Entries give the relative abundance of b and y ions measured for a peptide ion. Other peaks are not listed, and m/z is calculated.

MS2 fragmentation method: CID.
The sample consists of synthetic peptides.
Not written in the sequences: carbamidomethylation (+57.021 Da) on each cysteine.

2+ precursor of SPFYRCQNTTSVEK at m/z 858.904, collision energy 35
276.155,62 = y2
332.160,23 = b3
375.224,217 = y3
462.256,118 = y4
470.211,72 = b7++
495.224,59 = b4
527.232,17 = b8++
533.745,68 = y9++
563.304,140 = y5
577.756,49 = b9++
611.796,113 = y10++
628.280,40 = b10++
651.325,272 = b5
664.351,19 = y6
671.796,76 = b11++
693.328,257 = y11++
721.330,54 = b12++
766.862,804 = y12++
778.394,64 = y7
811.356,104 = b6
815.388,999 = y13++
939.414,44 = b7
1053.457,99 = b8
1154.505,46 = b9
1222.584,69 = y10
1255.552,155 = b10
1342.584,56 = b11
1385.648,27 = y11
1441.653,405 = b12
1570.695,78 = b13

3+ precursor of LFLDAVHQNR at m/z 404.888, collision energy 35
145.085,1 = y2++
175.119,12 = y1
261.160,592 = b2
289.162,15 = y2
327.178,26 = y5++
362.696,144 = y6++
374.244,48 = b3
398.721,20 = b7++
417.220,27 = y3
420.210,221 = y7++
489.271,22 = b4
550.286,999 = y9++
554.279,46 = y4
560.308,5 = b5
653.348,8 = y5
659.376,3 = b6
724.385,4 = y6
796.435,1 = b7
839.412,3 = y7
924.494,1 = b8

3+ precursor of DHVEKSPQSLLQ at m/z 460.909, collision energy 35
147.076,79 = y1
241.106,2 = b4++
253.093,10 = b2
260.160,22 = y2
305.153,2 = b5++
348.669,2 = b6++
352.162,7 = b3
373.245,3 = y3
397.196,3 = b7++
461.225,1 = b8++
481.204,11 = b4
504.741,11 = b9++
515.282,3 = y9++
561.283,121 = b10++
564.817,6 = y10++
588.335,1 = y5
609.299,166 = b5
617.825,999 = b11++
633.346,1 = y11++
685.388,1 = y6
696.331,2 = b6
772.420,1 = y7
793.384,1 = b7
900.515,1 = y8
921.442,2 = b8
1008.474,1 = b9
1121.559,1 = b10

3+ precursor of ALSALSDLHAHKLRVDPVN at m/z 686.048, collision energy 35
232.129,1 = y2
272.160,22 = b3
329.182,59 = y3
343.198,24 = b4
350.193,1 = y6++
444.209,6 = y4
454.745,1 = b9++
456.282,26 = b5
470.782,4 = y8++
490.264,4 = b10++
539.312,16 = y9++
543.277,13 = y5
543.314,13 = b6
558.793,9 = b11++
574.830,23 = y10++
622.841,20 = b12++
643.360,40 = y11++
658.341,30 = b7
699.902,45 = y12++
757.415,110 = y13++
757.434,110 = b14++
771.425,7 = b8
800.931,434 = y14++
806.968,17 = b15++
812.462,20 = y7
857.473,369 = y15++
864.481,311 = b16++
892.992,214 = y16++
908.484,35 = b9
913.008,20 = b17++
936.508,999 = y17++
940.557,13 = y8
962.542,759 = b18++
979.521,25 = b10
993.050,7 = y18++
1077.616,4 = y9
1116.580,5 = b11
1148.653,3 = y10
1244.675,1 = b12
1285.712,1 = y11
1357.759,1 = b13
1398.796,1 = y12

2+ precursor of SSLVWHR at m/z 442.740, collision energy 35
175.071,127 = b2
175.119,127 = y1
288.155,245 = b3
299.166,58 = y4++
312.178,203 = y2
355.685,484 = b6++
355.708,484 = y5++
387.224,165 = b4
399.224,100 = y6++
498.257,999 = y3
573.303,36 = b5
597.326,546 = y4
710.362,233 = b6
710.410,233 = y5
797.442,4 = y6

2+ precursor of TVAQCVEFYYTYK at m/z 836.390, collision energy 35
272.160,24 = b3
310.176,62 = y2
400.219,50 = b4
411.224,205 = y3
507.234,1 = y7++
560.250,72 = b5
574.287,430 = y4
636.784,65 = y9++
659.318,102 = b6
700.813,299 = y10++
736.332,999 = y11++
737.350,397 = y5
785.866,19 = y12++
788.361,80 = b7
884.419,404 = y6
935.429,80 = b8
1013.461,761 = y7
1098.492,98 = b9
1112.530,440 = y8
1261.556,79 = b10
1272.561,720 = y9
1362.604,33 = b11
1400.619,124 = y10
1471.656,268 = y11
1525.667,17 = b12
1570.725,2 = y12

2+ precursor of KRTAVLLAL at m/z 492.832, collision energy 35
132.102,1 = y1
203.139,134 = y2
229.148,1 = b4++
278.682,3 = b5++
285.203,26 = b2
316.223,31 = y3
335.224,61 = b6++
386.251,7 = b3
391.766,394 = b7++
427.285,999 = b8++
429.307,27 = y4
457.288,23 = b4
528.376,20 = y5
556.357,124 = b5
599.413,8 = y6
669.441,252 = b6
700.460,3 = y7
782.525,315 = b7
853.562,75 = b8
856.561,14 = y8

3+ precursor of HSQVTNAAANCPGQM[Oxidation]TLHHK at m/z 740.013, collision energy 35
225.098,67 = b2
226.616,8 = b4++
277.140,16 = b5++
284.172,70 = y2
318.185,9 = y5++
334.162,2 = b6++
353.157,36 = b3
369.680,124 = b7++
405.199,49 = b8++
421.231,130 = y3
440.717,62 = b9++
452.225,95 = b4
484.243,31 = y8++
532.769,372 = y9++
534.315,48 = y4
553.273,52 = b5
612.784,176 = y10++
626.280,64 = b12++
635.362,61 = y5
667.316,134 = b6
669.806,143 = y11++
705.324,217 = y12++
718.820,999 = b14++
776.361,24 = y14++
782.398,94 = y6
792.338,101 = b15++
809.390,180 = b8
842.862,17 = b16++
880.427,184 = b9
883.907,193 = y16++
899.404,9 = b17++
910.456,32 = y7
933.441,129 = y17++
967.478,76 = y8
967.933,230 = b18++
994.470,124 = b10
997.470,366 = y18++
1036.463,120 = b19++
1040.986,390 = y19++
1064.531,597 = y9
1154.501,168 = b11
1224.561,45 = y10
1338.604,20 = y11
1409.641,18 = y12
1436.634,8 = b14
1480.678,4 = y13
1797.801,7 = b17
1865.875,2 = y17

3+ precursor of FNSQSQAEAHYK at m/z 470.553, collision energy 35
147.113,2 = y1
259.640,8 = y4++
262.119,145 = b2
310.176,39 = y2
324.161,13 = y5++
349.151,22 = b3
359.680,32 = y6++
423.709,16 = y7++
447.235,25 = y3
467.225,15 = y8++
477.209,8 = b4
518.272,52 = y4
531.254,47 = y9++
550.741,18 = b10++
564.241,8 = b5
574.770,999 = y10++
631.792,182 = y11++
632.273,159 = b11++
647.315,67 = y5
692.300,8 = b6
718.352,100 = y6
763.337,3 = b7
846.410,7 = y7
933.442,16 = y8
963.417,1 = b9
1100.476,1 = b10

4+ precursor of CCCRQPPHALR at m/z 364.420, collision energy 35
166.105,7 = y4+++
175.119,103 = y1
180.124,45 = y3++
198.455,5 = y5+++
248.653,37 = y4++
273.493,25 = y7+++
288.203,122 = y2
297.180,83 = y5++
319.104,81 = b4++
321.069,135 = b2
325.526,203 = y8+++
345.706,806 = y6++
359.240,480 = y3
366.146,6 = b8+++
378.870,925 = y9+++
383.133,122 = b5++
409.735,38 = y7++
427.520,98 = b10+++
431.659,118 = b6++
432.213,999 = y10+++
480.186,699 = b7++
481.099,54 = b3
487.786,12 = y8++
496.299,89 = y4
548.715,51 = b8++
584.234,6 = b9++
593.352,42 = y5
637.200,34 = b4
640.776,5 = b10++
690.405,5 = y6
765.259,13 = b5
862.312,1 = b6

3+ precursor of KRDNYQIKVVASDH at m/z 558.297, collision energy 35
156.077,5 = y1
215.090,4 = y4++
257.640,3 = b4++
264.624,2 = y5++
271.104,34 = y2
285.203,20 = b2
314.158,10 = y6++
339.172,8 = b5++
358.136,60 = y3
378.206,82 = y7++
400.230,53 = b3
403.201,41 = b6++
429.173,173 = y4
434.748,35 = y8++
459.743,95 = b7++
514.273,45 = b4
523.791,214 = b8++
528.241,305 = y5
573.325,228 = b9++
580.309,13 = y10++
622.859,102 = b10++
627.310,384 = y6
637.330,70 = y11++
658.378,99 = b11++
677.337,43 = b5
694.844,38 = y12++
701.894,44 = b12++
755.405,161 = y7
759.407,999 = b13++
772.894,12 = y13++
805.395,132 = b6
868.489,48 = y8
918.479,233 = b7
996.547,6 = y9
1046.574,25 = b8
1145.643,3 = b9
1244.711,1 = b10
1273.654,1 = y11

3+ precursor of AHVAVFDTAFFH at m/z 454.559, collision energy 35
152.076,1 = y2++
154.589,3 = b3++
156.077,247 = y1
190.108,1 = b4++
209.103,135 = b2
225.610,27 = y3++
239.642,12 = b5++
261.129,32 = y4++
303.145,128 = y2
308.172,77 = b3
311.653,190 = y5++
313.176,178 = b6++
369.166,142 = y6++
370.690,227 = b7++
379.209,63 = b4
421.214,648 = b8++
442.701,999 = y7++
450.214,253 = y3
478.277,552 = b5
492.235,2 = y8++
521.251,454 = y4
530.267,126 = b10++
577.287,2 = y10++
603.801,48 = b11++
622.298,163 = y5
625.346,271 = b6
737.325,109 = y6
740.373,137 = b7
841.420,33 = b8
884.394,6 = y7
912.457,4 = b9
1054.499,2 = y9

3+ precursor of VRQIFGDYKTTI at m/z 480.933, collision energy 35
132.102,1 = y1
192.621,2 = b3++
233.150,41 = y2
249.163,32 = b4++
256.177,25 = b2
313.181,145 = y5++
322.698,471 = b5++
334.197,23 = y3
351.208,132 = b6++
370.695,144 = y6++
384.235,61 = b3
399.206,289 = y7++
408.722,425 = b7++
462.292,214 = y4
472.740,192 = y8++
490.253,99 = b8++
497.319,619 = b4
529.282,11 = y9++
554.301,51 = b9++
593.311,16 = y10++
604.825,93 = b10++
625.356,358 = y5
644.388,354 = b5
655.349,999 = b11++
671.362,21 = y11++
701.409,97 = b6
740.383,190 = y6
797.404,782 = y7
816.436,61 = b7
944.472,55 = y8
979.500,18 = b8
1107.595,1 = b9

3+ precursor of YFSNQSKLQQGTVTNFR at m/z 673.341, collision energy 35
269.143,17 = y4++
311.139,131 = b2
322.187,33 = y2
369.201,37 = y6++
398.171,34 = b3
428.203,12 = b7++
436.230,52 = y3
461.741,24 = y8++
512.214,40 = b4
525.770,64 = y9++
537.278,270 = y4
548.775,118 = b9++
582.312,35 = y10++
612.804,245 = b10++
636.346,215 = y5
640.273,125 = b5
641.315,239 = b11++
646.359,116 = y11++
689.875,237 = y12++
727.305,43 = b6
737.394,104 = y6
741.373,90 = b13++
753.905,159 = y13++
794.416,283 = y7
810.926,161 = y14++
854.442,999 = y15++
855.400,237 = b7
922.452,159 = b16++
922.474,159 = y8
927.977,96 = y16++
968.484,78 = b8
1050.533,8 = y9
1096.542,73 = b9
1163.617,8 = y10
1378.744,4 = y12
1620.845,1 = y14